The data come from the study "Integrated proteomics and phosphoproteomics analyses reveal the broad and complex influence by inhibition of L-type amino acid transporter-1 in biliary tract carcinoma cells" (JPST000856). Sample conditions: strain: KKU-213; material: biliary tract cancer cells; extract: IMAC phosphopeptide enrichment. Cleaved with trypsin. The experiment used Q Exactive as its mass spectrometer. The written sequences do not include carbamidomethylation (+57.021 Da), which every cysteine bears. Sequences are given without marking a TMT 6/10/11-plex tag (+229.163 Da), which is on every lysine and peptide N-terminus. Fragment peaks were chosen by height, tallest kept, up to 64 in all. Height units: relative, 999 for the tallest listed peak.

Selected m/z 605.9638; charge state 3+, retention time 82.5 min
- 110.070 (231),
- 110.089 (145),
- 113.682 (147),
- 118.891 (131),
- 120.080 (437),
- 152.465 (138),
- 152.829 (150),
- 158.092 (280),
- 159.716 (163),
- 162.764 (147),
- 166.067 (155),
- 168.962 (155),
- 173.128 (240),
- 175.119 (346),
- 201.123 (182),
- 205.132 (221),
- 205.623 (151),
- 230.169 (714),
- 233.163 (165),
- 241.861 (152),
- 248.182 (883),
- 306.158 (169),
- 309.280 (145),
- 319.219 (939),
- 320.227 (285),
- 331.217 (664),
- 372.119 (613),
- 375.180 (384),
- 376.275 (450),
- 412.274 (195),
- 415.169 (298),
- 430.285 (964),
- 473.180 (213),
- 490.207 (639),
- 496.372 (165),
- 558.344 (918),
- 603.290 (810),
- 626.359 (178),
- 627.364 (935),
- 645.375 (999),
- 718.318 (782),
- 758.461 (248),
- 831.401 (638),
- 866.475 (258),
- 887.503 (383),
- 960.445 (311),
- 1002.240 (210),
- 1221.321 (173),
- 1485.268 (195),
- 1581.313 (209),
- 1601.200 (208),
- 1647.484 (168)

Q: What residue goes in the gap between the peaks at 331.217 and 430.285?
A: The spacing of 99.068 matches valine (V), whose residue mass is 99.068.

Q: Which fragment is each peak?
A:
* 158.09 = y1-NH3
* 173.13 = internal SL-CO
* 175.12 = y1
* 201.12 = internal SL
* 230.17 = cleaved tag
* 306.16 = y2
* 331.22 = b1
* 375.18 = y3-H3PO4
* 412.27 = b2-H2O
* 430.29 = b2
* 490.21 = y4-H3PO4
* 558.34 = b3
* 603.29 = y5-H3PO4
* 627.36 = b4-H2O
* 645.38 = b4
* 718.32 = y6-H3PO4
* 758.46 = b5
* 831.40 = y7-H3PO4
* 887.50 = b6
* 960.45 = y8-H3PO4

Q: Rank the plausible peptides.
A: TVQSLEIDLDS[+79.9663]MR, probability 99%

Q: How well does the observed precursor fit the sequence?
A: Calculated m/z: 605.9636; error: +0.4 ppm.